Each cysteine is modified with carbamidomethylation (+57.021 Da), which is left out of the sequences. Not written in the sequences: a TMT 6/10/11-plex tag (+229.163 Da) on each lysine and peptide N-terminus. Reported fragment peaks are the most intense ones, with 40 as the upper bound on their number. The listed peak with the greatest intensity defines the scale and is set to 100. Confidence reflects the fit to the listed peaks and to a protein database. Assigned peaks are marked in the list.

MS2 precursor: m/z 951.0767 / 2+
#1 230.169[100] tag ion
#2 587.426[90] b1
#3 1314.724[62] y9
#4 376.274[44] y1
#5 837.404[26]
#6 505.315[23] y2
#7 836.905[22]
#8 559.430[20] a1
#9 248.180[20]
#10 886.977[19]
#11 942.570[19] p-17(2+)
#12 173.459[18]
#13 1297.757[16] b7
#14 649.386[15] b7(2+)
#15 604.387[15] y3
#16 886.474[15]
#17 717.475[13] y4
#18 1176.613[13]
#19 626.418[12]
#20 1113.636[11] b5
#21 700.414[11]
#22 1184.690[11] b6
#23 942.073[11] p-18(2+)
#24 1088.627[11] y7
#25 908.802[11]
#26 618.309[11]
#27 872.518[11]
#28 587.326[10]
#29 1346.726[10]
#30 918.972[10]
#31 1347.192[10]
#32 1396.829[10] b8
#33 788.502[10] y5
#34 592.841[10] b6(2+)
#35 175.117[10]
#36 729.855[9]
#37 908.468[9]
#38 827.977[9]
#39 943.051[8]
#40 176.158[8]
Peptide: KPENWALVEK
Chance of being right: 99%
Modified residues: only the fixed ones
Chemical formula: C80[13C]12H148N17[15N]3O22
Calculated monoisotopic mass: 1900.1391 Da
Precursor mass error: -0.1 ppm
Share of listed intensity explained: 64%
Measured neutral mass: 1900.139 Da

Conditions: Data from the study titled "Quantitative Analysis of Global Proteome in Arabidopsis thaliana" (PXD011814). Species: Arabidopsis thaliana. Sample conditions: material: seedling. The digest was prepared with trypsin. Spectra were acquired by HCD fragmentation; the instrument was Q Exactive.